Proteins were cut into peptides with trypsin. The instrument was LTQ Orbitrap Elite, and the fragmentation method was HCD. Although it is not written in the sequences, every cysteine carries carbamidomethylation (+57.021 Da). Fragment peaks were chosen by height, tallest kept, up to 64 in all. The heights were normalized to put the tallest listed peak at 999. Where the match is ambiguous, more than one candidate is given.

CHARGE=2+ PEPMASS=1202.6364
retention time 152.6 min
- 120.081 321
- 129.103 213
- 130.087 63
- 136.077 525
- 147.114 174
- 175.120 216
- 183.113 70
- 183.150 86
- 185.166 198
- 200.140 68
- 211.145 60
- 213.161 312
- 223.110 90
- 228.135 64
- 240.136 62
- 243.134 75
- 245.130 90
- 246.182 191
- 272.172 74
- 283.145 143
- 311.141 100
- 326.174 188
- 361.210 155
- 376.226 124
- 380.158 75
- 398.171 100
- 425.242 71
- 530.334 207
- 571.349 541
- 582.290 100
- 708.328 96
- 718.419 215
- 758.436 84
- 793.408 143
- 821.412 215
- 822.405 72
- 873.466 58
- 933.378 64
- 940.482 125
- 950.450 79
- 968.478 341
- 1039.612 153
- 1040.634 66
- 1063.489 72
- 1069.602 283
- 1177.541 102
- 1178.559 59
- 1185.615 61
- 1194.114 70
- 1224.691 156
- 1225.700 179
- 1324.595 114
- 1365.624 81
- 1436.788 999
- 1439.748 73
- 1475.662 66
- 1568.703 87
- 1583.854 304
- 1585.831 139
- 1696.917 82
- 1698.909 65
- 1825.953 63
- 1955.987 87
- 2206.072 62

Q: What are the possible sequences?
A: KASYEELFPDANPLALDLLER (90%)

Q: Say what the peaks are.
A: [(175.120, "y1"), (530.334, "y4"), (758.436, "y6"), (1039.612, "y9"), (1224.691, "y11"), (1436.788, "y13"), (1583.854, "y14"), (1696.917, "y15"), (1825.953, "y16"), (200.140, "b2"), (708.328, "b6"), (821.412, "b7"), (968.478, "b8"), (1365.624, "b12"), (183.113, "b2-NH3"), (950.450, "b8-H2O"), (793.408, "a7"), (940.482, "a8"), (1194.114, "precursor-NH3++"), (183.150, "int(PL-CO)"), (211.145, "int(PL)"), (243.134, "int(EL)"), (245.130, "int(FP)"), (398.171, "int(PDAN)"), (120.081, "immonium F"), (136.077, "immonium Y"), (1225.700, "y11 13C")]
Looks chimeric with: VLYFSNLENFNDDDFPIDVK [z=2] - y1 147.114, b2 213.161, y2 246.182, y3 361.210, b3 376.226, y5 571.349, y6 718.419, y10 1177.541